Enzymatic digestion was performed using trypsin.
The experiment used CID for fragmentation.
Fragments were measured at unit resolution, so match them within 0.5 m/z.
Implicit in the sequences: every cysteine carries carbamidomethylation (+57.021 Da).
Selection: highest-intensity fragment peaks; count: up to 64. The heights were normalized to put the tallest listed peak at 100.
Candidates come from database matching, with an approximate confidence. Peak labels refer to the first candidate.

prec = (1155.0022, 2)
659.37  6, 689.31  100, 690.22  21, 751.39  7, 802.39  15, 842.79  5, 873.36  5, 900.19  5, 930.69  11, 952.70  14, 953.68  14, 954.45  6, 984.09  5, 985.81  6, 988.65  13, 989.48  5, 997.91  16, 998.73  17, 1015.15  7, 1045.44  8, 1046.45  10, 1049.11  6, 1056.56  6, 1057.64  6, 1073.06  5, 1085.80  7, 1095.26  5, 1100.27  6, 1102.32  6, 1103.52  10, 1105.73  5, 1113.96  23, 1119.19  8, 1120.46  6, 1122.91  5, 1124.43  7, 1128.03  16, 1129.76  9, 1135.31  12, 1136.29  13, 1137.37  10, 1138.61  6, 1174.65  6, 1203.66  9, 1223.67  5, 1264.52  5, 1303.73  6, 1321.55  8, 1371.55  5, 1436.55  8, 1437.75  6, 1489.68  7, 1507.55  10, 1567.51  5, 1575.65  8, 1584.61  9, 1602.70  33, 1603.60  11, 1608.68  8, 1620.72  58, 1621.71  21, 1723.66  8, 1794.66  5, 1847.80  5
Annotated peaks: {"689.31": "y6", "690.22": "y6 M+1", "802.39": "y7", "984.09": "y19 2+", "1045.44": "y10", "1174.65": "y11", "1264.52": "b13", "1321.55": "y12 or b14", "1436.55": "b15 or y13", "1489.68": "b16-H2O", "1507.55": "b16", "1602.70": "b17-H2O", "1603.60": "b17-H2O M+1", "1608.68": "y15", "1620.72": "b17", "1621.71": "b17 M+1", "1723.66": "y16", "1794.66": "y17", "1847.80": "y18-H2O"}
Peptide candidates:
1) SLAATAADGDDFEGDALPEGACR (confidence 99%)
Modifications: only the fixed ones; Molecular formula: C94H145N27O39S; Calculated monoisotopic mass: 2307.9914 Da; Measured neutral mass: 2307.990 Da